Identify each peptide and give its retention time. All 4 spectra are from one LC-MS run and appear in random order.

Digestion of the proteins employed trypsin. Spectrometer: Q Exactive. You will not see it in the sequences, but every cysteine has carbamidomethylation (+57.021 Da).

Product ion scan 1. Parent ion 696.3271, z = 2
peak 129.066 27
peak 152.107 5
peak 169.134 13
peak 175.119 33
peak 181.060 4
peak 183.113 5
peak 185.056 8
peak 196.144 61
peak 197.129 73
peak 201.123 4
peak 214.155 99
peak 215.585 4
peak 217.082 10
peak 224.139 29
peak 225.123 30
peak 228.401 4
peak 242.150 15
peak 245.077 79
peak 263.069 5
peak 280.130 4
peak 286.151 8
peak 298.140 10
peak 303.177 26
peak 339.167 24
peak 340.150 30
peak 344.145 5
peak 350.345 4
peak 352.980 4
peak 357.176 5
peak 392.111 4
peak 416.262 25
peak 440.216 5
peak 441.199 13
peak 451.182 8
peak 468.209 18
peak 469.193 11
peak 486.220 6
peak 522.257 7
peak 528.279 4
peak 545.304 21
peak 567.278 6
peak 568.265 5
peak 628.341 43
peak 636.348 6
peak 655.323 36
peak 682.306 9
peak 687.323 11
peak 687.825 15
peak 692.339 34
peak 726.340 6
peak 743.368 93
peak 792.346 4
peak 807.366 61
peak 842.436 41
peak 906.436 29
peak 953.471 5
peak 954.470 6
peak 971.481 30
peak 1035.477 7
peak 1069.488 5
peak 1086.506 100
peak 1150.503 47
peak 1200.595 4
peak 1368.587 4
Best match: QIDEVDM[+15.9949]ELQR
Conf.: 99%
Annotated peaks: 175.119: y1+, 214.155: a2+, 217.082: int DE-CO, 224.139: b2-H2O+, 225.123: b2-NH3+, 242.150: b2+, 245.077: int DE, 263.069: int DM[+15.9949], 286.151: y2-NH3+, 303.177: y2+, 339.167: b3-H2O+, 340.150: b3-NH3+, 344.145: int DEV, 357.176: b3+, 392.111: int DM[+15.9949]E, 416.262: y3+, 468.209: b4-H2O+, 469.193: b4-NH3+, 486.220: b4+, 528.279: y4-NH3+, 545.304: y4+, 567.278: b5-H2O+, 568.265: b5-NH3+, 628.341: y5-CH4SO+, 682.306: b6-H2O+, 687.323: parent-H2O++, 687.825: parent-H2O++ isotope, 692.339: y5+, 743.368: y6-CH4SO+, 807.366: y6+, 842.436: y7-CH4SO+, 906.436: y7+, 971.481: y8-CH4SO+, 1035.477: y8+, 1086.506: y9-CH4SO+, 1150.503: y9+
RT (min): 20.2

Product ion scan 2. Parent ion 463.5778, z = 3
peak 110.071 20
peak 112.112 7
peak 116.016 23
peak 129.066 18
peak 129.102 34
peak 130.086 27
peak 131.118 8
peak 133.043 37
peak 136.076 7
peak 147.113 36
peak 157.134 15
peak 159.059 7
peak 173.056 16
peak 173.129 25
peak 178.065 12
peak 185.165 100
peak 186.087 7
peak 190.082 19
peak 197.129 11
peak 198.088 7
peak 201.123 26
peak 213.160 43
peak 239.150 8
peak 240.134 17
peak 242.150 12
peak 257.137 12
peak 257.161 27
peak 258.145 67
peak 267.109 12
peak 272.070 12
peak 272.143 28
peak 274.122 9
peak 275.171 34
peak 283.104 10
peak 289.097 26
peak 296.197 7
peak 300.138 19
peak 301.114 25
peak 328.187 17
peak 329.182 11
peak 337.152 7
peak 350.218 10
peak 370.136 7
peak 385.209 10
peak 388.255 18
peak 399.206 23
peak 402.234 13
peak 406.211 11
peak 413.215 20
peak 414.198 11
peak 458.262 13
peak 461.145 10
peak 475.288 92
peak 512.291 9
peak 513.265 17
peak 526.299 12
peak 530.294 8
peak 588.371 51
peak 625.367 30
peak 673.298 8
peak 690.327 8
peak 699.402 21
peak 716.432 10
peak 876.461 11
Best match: LVDGQCQISLQK
Conf.: 99%
Annotated peaks: 129.102: y1-H2O+, 130.086: y1-NH3+, 133.043: C(cam) immonium, 147.113: y1+, 173.056: int DG, 173.129: int IS-CO, 185.165: a2+, 186.087: int GQ, 201.123: int IS, 213.160: b2+, 242.150: int QI, 257.161: y2-H2O+, 258.145: y2-NH3+, 275.171: y2+, 289.097: int QC, 301.114: int DGQ, 328.187: b3+, 329.182: int QIS, 385.209: b4+, 388.255: y3+, 458.262: y4-NH3+, 461.145: int DGQC, 475.288: y4+, 513.265: b5+, 588.371: y5+, 673.298: b6+, 699.402: y6-NH3+, 716.432: y6+, 876.461: y7+
RT (min): 20.8

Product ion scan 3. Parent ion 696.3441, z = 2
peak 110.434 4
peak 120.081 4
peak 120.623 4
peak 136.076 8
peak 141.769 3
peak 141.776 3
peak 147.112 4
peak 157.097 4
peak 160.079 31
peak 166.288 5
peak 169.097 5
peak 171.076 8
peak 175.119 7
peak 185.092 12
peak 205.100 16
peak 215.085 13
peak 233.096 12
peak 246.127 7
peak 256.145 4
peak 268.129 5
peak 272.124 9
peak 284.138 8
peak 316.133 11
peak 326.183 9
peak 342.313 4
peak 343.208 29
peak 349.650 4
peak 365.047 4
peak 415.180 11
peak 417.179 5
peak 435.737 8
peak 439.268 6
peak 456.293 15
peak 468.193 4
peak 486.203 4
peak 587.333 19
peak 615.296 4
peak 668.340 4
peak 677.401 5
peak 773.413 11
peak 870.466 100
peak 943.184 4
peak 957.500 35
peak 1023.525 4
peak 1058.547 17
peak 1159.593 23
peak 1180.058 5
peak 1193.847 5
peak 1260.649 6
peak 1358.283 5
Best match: MTTTSPWMLPAR
Conf.: 99%
Annotated peaks: 157.097: int SP-CO, 169.097: int PA, 175.119: y1+, 185.092: int SP, 205.100: a2+, 215.085: b2-H2O+, 233.096: b2+, 256.145: int PW-CO, 284.138: int PW, 316.133: b3-H2O+, 326.183: y3-NH3+, 343.208: y3+, 415.180: int PWM, 417.179: b4-H2O+, 435.737: y7++, 439.268: y4-NH3+, 456.293: y4+, 587.333: y5+, 773.413: y6+, 870.466: y7+, 957.500: y8+, 1058.547: y9+, 1159.593: y10+, 1260.649: y11+
RT (min): 32.7

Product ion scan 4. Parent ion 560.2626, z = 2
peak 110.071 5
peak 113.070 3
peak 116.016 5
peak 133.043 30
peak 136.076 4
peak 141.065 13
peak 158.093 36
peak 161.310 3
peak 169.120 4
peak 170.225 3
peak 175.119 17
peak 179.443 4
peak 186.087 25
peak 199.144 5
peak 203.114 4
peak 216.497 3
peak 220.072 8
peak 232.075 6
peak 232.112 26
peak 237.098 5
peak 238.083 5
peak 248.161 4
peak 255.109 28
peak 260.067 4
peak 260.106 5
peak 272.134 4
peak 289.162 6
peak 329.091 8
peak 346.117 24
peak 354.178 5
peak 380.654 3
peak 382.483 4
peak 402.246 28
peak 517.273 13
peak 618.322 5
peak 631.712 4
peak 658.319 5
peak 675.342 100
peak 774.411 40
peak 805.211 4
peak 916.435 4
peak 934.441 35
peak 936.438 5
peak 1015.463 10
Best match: NACVGTDLNR
Conf.: 99%
Annotated peaks: 133.043: C(cam) immonium, 158.093: a2+, 175.119: y1+, 186.087: b2+, 232.075: int AC, 232.112: int CV-CO, 260.106: int CV, 272.134: y2-NH3+, 289.162: y2+, 329.091: b3-NH3+, 346.117: b3+, 402.246: y3+, 517.273: y4+, 618.322: y5+, 658.319: y6-NH3+, 675.342: y6+, 774.411: y7+, 916.435: y8-H2O+, 934.441: y8+
RT (min): 11.5